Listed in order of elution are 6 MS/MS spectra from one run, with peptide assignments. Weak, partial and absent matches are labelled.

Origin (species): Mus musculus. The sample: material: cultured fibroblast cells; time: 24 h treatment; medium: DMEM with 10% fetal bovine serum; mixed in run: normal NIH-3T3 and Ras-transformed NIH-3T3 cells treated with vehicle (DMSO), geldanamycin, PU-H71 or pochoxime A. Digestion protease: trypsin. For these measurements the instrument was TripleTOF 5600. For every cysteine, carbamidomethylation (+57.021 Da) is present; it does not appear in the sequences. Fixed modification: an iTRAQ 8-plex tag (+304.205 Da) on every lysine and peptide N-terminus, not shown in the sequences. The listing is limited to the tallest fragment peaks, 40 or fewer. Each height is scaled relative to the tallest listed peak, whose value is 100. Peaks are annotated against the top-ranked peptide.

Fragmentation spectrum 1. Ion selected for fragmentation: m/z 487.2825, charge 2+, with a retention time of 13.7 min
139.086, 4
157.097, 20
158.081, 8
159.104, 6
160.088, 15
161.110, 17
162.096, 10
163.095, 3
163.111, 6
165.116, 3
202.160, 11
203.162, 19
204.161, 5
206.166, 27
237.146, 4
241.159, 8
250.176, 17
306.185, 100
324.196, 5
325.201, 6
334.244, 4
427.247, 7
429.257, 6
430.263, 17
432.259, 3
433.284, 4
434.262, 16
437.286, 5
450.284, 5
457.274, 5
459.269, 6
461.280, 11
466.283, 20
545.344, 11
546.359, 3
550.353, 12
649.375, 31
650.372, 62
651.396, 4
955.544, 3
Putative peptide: no confident match

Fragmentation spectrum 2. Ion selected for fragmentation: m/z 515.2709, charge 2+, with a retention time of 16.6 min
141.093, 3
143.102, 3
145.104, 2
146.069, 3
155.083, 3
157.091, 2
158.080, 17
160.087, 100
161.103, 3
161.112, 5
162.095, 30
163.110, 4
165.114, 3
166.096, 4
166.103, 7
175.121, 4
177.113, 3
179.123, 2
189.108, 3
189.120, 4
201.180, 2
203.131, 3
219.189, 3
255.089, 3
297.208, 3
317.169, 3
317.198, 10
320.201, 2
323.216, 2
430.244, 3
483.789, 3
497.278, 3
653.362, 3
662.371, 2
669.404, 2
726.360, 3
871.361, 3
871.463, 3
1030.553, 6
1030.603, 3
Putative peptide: not identified

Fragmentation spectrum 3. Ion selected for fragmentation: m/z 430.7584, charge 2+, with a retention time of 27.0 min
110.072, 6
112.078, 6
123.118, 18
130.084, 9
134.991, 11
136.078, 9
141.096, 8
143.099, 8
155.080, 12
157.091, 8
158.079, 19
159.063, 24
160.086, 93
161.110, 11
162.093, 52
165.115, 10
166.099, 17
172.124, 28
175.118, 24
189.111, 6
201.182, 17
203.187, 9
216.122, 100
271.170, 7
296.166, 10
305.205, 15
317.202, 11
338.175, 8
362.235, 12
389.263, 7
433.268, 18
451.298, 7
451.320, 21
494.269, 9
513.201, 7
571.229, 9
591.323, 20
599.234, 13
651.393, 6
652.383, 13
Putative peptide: no reliable match

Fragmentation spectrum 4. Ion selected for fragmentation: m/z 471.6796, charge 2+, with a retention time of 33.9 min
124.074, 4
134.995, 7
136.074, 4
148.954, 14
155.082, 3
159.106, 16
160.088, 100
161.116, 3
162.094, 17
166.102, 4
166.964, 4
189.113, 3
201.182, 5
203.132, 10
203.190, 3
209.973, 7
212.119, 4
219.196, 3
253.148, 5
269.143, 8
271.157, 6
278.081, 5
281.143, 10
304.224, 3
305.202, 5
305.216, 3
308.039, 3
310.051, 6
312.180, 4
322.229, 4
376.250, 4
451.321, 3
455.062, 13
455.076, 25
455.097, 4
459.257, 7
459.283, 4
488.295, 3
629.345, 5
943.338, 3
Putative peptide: unknown

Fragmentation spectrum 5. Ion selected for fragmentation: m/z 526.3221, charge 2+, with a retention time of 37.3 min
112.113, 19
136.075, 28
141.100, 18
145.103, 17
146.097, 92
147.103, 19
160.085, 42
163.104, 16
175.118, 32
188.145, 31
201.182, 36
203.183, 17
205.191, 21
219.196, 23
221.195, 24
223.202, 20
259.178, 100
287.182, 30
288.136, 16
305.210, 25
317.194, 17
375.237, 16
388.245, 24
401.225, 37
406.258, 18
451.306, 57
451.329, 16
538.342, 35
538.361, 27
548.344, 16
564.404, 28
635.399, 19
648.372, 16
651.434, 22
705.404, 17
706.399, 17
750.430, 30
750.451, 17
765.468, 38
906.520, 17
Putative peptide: not identified

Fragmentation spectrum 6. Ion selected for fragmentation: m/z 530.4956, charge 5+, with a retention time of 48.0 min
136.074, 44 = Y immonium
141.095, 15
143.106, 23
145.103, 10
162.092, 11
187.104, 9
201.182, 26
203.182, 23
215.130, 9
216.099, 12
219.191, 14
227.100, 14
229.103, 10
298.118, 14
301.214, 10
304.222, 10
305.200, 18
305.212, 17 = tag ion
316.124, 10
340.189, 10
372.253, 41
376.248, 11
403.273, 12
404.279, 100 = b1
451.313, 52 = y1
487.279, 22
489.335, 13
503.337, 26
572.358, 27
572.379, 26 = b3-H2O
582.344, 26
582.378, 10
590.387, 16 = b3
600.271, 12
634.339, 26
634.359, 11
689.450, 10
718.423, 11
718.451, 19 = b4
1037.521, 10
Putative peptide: VVSQYSSLLSPMSVNAVMK [60%]